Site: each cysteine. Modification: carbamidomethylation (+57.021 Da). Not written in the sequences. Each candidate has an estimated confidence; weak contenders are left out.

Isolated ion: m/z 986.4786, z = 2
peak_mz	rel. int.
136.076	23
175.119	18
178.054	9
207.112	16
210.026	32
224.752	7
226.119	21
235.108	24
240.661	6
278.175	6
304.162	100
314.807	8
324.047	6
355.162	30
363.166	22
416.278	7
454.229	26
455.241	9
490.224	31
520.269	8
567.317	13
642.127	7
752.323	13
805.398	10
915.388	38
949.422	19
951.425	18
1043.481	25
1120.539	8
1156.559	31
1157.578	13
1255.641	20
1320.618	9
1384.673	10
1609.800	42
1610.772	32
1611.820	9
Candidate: YAQPQEVLKYFDADER
Probability correct: 0.99
Also possible: none
Chemical formula: C89H130N22O29
Calculated monoisotopic mass: 1970.9374 Da
Precursor error: +2.7 ppm
Backbone bonds with an ion: 11 of 15
Observed mass: 1970.943 Da
Fragment matches:
136.076 → immonium Y
175.119 → y1
207.112 → a2
226.119 → int QP
235.108 → b2
304.162 → y2
355.162 → int PQE
363.166 → b3
454.229 → int PQEV
490.224 → y4
567.317 → int PQEVL
752.323 → y6
805.398 → y13(2+)
915.388 → y7
1043.481 → y8
1156.559 → y9
1255.641 → y10
1384.673 → y11
1609.800 → y13

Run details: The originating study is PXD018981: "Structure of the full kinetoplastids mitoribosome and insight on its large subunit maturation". The study's record names Leishmania tarentolae and Trypanosoma cruzi cruzi. Proteolysis: trypsin. The instrument in this experiment was Q Exactive.